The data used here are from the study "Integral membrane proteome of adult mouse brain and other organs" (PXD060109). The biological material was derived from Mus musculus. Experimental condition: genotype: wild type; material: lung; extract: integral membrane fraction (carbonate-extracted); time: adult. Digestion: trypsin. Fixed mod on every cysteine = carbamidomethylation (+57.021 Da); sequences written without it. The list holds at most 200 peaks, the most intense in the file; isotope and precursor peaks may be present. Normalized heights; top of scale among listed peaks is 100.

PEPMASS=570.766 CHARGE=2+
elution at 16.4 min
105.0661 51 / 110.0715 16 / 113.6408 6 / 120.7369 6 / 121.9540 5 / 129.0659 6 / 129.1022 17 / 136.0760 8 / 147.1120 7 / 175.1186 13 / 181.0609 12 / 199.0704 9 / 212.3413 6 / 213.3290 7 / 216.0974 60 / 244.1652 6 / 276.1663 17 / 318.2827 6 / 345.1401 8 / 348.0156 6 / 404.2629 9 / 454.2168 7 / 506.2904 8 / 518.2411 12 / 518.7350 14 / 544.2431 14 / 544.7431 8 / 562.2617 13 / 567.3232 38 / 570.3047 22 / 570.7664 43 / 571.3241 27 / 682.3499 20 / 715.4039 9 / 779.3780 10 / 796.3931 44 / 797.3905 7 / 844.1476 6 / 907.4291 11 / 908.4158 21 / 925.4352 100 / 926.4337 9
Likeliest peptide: SQENDYKTR (0.99)
Modifications: none
Formula: C46H73N15O19
Matched intensity: 62%
Organism: Mus musculus
Neutral mass: 1139.517 Da
Interpreted peaks: immonium Y = 136.0760, y1 = 175.1186, b2-17 = 199.0704, b2 = 216.0974, y2 = 276.1663, b3 = 345.1401, y3 = 404.2629, y7-18^2 = 454.2168, y8-18^2 = 518.2411, y8-17^2 = 518.7350, y4 = 567.3232, precursor^2 = 570.7664, y5 = 682.3499, y6 = 796.3931, y6+i = 797.3905, y7-18 = 907.4291, y7-17 = 908.4158, y7 = 925.4352, y7+i = 926.4337